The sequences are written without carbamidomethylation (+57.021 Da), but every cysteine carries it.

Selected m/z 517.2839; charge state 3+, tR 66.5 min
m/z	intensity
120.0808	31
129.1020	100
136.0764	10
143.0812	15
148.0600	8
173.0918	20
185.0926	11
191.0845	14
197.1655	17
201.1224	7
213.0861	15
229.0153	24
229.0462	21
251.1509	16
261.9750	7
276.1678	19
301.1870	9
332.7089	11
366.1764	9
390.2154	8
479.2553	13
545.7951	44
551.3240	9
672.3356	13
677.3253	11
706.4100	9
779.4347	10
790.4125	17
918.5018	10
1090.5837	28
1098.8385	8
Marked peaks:
173.0918 y2+ +GP
301.1870 y3+ +K
551.3240 y5+ +HL
276.1678 y5++
332.7089 y6++ +L
779.4347 y7+ +D
1090.5837 y10+ +PDV
545.7951 y10++
672.3356 b6+
366.1764 internal DLH
479.2553 internal DLHL
677.3253 internal PDVDLH
Top candidate: KISMPDVDLHLKGP, probability 99%
Chemical formula: C69H116N18O20S
Calculated mass: 1548.8334 Da
Organism: Homo sapiens
Neutral mass: 1548.830 Da
Order taken from the database: K1-M4, P5-D6, H10-L11, G13-P14

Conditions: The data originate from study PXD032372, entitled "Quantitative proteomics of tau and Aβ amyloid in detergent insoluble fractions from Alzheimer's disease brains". Sample species: Homo sapiens. Sample conditions: material: frontal cortex; clinical group: Alzheimer's disease. The peptides come from proteins digested with Lys-N. Instrument: Orbitrap Eclipse, HCD.